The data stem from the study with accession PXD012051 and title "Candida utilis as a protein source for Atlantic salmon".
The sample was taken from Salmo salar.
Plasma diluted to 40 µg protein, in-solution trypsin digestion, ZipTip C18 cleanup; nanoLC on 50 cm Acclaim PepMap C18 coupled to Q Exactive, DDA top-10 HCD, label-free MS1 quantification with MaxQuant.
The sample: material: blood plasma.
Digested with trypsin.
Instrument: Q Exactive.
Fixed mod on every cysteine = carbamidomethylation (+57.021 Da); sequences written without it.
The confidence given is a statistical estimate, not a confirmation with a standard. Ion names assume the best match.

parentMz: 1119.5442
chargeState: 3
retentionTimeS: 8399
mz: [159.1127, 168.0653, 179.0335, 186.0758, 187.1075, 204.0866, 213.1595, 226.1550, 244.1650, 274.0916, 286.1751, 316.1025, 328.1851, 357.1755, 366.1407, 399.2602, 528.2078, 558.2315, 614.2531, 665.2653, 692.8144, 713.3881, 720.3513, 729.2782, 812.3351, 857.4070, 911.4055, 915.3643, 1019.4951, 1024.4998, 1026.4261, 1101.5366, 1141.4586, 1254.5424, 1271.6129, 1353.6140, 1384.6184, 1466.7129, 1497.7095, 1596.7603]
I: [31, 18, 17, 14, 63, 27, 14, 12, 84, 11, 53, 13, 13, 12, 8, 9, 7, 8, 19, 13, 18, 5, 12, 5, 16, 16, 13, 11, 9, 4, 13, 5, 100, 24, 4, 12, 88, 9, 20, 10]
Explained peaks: y11 1384.6184, y2 244.1650, b2 187.1075, b3 286.1751, a2 159.1127, y12 1497.7095, y11(2+) 692.8144, int(PEWDHF) 812.3351, y7 857.4070, int(VL) 213.1595, int(PEWDH) 665.2653, int(VLD) 328.1851, y2-H2O 226.1550, y6 720.3513, int(LDQ) 357.1755, y13 1596.7603, b4 399.2602, int(PEWD) 528.2078, b7 713.3881
Rank 1: SVVLDQANNFQAMTQLVIPEWDHFVDDPK [probable]
Elemental formula: C151H226N38O47S | Calculated monoisotopic mass: 3355.6183 Da | Share of listed intensity explained: 59% | Source protein: Complement C3 (LOC106605128, A0ABM3ETF7)